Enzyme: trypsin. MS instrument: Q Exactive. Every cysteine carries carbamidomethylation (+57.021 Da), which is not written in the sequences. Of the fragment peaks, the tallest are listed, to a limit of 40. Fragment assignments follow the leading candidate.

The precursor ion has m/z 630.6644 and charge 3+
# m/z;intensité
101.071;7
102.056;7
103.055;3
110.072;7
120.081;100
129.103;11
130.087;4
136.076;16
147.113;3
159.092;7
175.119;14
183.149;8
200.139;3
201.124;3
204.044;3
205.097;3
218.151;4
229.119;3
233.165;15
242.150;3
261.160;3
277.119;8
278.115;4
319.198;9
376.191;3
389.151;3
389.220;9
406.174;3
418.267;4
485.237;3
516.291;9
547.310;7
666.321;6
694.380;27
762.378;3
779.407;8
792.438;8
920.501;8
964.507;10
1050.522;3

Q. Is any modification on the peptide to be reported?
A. No, nothing to report.

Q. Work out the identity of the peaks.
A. y(1) +K (147.113), y(2) +A (218.151), y(3) +T (319.198), y(4) +V (418.267), y(5) +E (547.310), y(6) +F (694.380), y(9) +GNV (964.507), b(2) +FI (261.160), b(3) +Q (389.220), b(5) +YN (666.321), b(6) +I (779.407), y(1)-H2O (129.103), y(1)-NH3 (130.087), y(2)-H2O (200.139), y(2)-NH3 (201.124), b(6)-NH3 (762.378), a(2) (233.165), int. FG (205.097), int. EV (229.119), int. IQ (242.150), int. FE (277.119), int. YN (278.115), int. QYN (406.174), imm Q (101.071), imm E (102.056), imm F (120.081), imm Y (136.076)

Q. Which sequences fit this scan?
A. FIQYNIFGNVFEVTAK
Confidence: confident

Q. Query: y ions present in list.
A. y1, y2, y3, y4, y5, y6 and y9.

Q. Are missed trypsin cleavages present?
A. Count: 0.